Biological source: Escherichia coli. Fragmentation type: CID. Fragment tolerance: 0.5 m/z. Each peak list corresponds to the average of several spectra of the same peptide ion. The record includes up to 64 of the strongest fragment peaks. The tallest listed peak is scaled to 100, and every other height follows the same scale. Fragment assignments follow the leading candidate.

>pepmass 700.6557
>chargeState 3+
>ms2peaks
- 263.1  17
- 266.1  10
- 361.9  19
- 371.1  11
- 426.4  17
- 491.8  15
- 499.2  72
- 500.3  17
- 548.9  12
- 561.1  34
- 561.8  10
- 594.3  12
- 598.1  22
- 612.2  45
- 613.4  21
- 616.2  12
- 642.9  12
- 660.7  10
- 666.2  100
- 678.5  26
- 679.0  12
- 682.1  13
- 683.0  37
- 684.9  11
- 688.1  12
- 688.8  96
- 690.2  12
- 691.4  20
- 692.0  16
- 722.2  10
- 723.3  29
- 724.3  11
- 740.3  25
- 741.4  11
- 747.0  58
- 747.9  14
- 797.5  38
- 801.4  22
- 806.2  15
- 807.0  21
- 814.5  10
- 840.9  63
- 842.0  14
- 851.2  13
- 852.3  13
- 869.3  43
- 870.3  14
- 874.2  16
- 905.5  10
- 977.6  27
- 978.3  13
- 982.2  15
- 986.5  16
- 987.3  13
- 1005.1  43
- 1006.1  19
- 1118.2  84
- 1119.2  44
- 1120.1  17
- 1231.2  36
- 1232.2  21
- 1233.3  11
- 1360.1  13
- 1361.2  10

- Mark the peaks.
  499.2 [y4]; 612.2 [y5]; 740.3 [y6]; 869.3 [y7]; 491.8 [y8(2+)]; 678.5 [y11(2+)]; 747.0 [y12(2+)]; 797.5 [y13(2+)]; 840.9 [y14(2+)]; 561.1 [y14(3+)]; 905.5 [y15(2+)]; 874.2 [b7]; 1005.1 [b8]; 1118.2 [b9]; 1231.2 [b10]; 616.2 [b10(2+)]; 801.4 [b13(2+)]; 977.6 [b16(2+)]; 266.1 [y2-H2O]; 594.3 [y5-H2O]; 722.2 [y6-H2O]; 723.3 [y6-NH3]; 852.3 [y7-NH3]; 263.1 [a2]; 500.3 [y4 iso1]; 724.3 [y6-NH3 iso1]; 741.4 [y6 iso1]; 870.3 [y7 iso1]; 1006.1 [b8 iso1]; 1119.2 [b9 iso1]; 1232.2 [b10 iso1]

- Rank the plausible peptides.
  C[+39.9949]FESTHEMLLEQLSQHK (confidence 0.99)

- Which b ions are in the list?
  b7, b8, b9, b10, b13 and b16.

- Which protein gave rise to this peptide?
  Transcriptional activator protein NhaR (nhaR, P0A9G2), residues 128 to 144.

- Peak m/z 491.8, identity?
  mz=491.8; ion=y8(2+); description=the last 8 residues (LEQLSQHK), charge 2+